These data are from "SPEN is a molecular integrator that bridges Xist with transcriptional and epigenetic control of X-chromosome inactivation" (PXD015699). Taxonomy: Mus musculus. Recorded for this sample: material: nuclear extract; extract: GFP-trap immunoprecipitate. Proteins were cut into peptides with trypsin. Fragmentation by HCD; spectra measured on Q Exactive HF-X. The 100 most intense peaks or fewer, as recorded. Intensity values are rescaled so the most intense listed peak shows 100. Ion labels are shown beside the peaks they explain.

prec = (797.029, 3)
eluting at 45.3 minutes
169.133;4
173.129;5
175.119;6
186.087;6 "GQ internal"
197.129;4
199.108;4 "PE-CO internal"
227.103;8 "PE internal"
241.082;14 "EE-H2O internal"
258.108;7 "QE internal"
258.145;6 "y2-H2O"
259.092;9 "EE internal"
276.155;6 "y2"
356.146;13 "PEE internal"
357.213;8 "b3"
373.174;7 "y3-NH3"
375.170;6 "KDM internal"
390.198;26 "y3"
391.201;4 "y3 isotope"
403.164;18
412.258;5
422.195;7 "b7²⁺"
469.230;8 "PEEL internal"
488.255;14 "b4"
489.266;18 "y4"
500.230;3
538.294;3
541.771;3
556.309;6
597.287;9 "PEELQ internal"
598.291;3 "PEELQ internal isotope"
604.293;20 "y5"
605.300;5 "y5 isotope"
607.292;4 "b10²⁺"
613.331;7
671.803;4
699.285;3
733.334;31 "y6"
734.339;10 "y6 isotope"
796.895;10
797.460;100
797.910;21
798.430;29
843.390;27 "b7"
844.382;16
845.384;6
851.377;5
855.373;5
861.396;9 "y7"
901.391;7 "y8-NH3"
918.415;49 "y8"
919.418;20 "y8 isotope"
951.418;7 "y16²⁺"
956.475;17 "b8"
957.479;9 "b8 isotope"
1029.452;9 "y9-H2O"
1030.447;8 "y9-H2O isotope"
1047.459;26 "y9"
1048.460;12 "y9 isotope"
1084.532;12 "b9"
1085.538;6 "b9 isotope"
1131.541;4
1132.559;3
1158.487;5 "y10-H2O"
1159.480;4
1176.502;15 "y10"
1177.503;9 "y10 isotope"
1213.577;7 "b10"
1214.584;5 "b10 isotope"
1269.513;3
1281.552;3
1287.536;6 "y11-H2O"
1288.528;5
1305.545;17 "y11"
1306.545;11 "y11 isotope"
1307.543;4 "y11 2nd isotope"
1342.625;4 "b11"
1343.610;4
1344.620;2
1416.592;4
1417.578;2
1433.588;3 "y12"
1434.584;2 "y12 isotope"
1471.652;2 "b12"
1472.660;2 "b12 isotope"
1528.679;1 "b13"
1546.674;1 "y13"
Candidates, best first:
1) IKDMPEELQEEEGQEDVNEK, probability 99%
Mods: none
Molecular formula: C98H157N25O42S
Share of listed intensity explained: 66%
Bonds covered: 14 of 19
Protein: Protein Shroom3 (Shroom3, Q9QXN0)
Location: 1753-1772
Protein's organism: Mus musculus
Neutral mass: 2388.065 Da